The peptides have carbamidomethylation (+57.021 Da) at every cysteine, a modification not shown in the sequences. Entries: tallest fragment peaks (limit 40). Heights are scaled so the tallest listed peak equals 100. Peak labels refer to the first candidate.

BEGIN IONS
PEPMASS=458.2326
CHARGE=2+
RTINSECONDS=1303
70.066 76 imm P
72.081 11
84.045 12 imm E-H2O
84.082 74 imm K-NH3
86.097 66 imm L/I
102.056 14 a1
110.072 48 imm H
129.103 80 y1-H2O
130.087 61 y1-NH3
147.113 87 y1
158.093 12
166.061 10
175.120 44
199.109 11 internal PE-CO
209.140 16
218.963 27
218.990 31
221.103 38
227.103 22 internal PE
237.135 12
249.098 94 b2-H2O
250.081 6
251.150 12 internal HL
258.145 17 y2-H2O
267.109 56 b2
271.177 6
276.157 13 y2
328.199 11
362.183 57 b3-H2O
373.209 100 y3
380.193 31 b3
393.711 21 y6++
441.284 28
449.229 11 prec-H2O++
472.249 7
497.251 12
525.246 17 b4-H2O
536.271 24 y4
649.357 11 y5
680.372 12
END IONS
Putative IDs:
1) EHLYPEK, 99%
Modifications: none | Elemental formula: C42H62N10O13 | Monoisotopic mass: 914.4498 Da | Precursor error: +0.9 ppm | Explained intensity: 78% | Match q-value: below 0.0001 | From protein: Short-chain specific acyl-CoA dehydrogenase, mitochondrial (Arc42, Q9VDT1) | Taxon: Drosophila melanogaster | Observed mass: 914.451 Da

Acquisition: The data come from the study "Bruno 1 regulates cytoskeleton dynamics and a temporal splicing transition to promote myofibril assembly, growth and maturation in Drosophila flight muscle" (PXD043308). The biological material was derived from Drosophila melanogaster. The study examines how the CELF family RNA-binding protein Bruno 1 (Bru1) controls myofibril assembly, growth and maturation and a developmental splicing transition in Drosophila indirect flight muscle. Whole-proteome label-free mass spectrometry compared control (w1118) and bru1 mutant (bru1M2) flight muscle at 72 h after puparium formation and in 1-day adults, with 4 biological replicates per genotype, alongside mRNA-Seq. Experimental condition: material: flight muscle. The proteins underwent trypsin digestion. Instrument = Q Exactive HF; fragmentation = HCD.